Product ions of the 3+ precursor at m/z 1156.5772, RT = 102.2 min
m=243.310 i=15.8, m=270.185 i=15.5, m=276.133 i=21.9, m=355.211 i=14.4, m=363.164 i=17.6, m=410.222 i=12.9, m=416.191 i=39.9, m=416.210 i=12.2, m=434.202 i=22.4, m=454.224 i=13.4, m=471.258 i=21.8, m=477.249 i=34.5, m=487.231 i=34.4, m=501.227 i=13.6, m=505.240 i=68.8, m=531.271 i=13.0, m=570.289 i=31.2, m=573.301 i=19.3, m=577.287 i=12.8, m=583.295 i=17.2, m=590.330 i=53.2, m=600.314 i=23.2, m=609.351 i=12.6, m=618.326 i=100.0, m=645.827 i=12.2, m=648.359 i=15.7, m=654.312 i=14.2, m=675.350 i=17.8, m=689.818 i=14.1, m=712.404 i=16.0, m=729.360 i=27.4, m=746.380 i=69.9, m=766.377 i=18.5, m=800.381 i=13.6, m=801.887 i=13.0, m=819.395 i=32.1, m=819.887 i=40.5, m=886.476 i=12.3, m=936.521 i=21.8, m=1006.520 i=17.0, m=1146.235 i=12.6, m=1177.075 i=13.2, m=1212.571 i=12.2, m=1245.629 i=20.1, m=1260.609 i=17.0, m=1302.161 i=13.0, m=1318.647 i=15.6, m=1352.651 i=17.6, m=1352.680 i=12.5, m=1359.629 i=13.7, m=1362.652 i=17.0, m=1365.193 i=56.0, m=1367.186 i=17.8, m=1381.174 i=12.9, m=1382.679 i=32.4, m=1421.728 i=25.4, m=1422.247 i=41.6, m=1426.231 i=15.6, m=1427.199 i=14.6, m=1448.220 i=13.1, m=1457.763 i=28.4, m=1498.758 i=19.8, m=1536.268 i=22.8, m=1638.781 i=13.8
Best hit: no reliable match
Measured neutral mass: 3466.710 Da

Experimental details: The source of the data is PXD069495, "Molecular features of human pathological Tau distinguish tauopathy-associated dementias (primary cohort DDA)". Species of origin: Homo sapiens. Recorded for this sample: material: cerebral cortex; clinical group: Alzheimer disease; extract: sarkosyl-insoluble fraction. For digestion, trypsin was used. Instrument used: timsTOF Pro.